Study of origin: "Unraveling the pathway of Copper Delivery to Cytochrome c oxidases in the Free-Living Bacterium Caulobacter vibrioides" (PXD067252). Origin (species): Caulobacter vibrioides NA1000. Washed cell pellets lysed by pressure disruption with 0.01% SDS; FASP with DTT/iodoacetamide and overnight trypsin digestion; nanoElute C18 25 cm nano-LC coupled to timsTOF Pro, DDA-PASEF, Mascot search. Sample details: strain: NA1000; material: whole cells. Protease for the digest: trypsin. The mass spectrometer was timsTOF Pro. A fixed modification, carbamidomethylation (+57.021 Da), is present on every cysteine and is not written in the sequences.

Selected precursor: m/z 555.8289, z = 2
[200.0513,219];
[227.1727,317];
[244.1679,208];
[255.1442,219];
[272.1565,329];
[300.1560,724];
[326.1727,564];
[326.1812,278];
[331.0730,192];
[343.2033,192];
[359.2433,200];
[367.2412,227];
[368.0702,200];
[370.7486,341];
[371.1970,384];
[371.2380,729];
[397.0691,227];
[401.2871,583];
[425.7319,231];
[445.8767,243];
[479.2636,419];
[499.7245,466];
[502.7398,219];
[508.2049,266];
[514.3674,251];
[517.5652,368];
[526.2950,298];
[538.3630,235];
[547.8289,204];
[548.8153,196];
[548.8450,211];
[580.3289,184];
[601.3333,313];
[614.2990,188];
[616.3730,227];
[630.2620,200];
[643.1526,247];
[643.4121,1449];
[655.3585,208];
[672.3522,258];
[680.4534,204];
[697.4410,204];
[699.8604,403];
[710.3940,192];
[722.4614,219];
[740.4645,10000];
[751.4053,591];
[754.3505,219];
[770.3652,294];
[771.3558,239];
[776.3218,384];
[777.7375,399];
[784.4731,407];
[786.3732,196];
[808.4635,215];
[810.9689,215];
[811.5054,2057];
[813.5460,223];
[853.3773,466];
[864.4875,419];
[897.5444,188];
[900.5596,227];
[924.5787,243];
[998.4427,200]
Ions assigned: 272.1565 a(3); 300.1560 b(3); 371.1970 b(4); 401.2871 y(3); 514.3674 y(4); 643.4121 y(5); 722.4614 y(6)-H2O; 740.4645 y(6); 811.5054 y(7); 924.5787 y(8)
Peptide candidates:
1) ADLAPEILLR: very strong
PTMs: none
Molecular formula: C50H87N13O15
Error: -1.1 ppm
Share of listed intensity explained: 52%
Source protein: ABC transporter ATP-binding cassette domain protein (CCNA_03389, A0A0H3CCZ3)
Location: 221-230
Taxon: Caulobacter vibrioides
Residues whose order the peaks leave open: A1-D2, L8-R10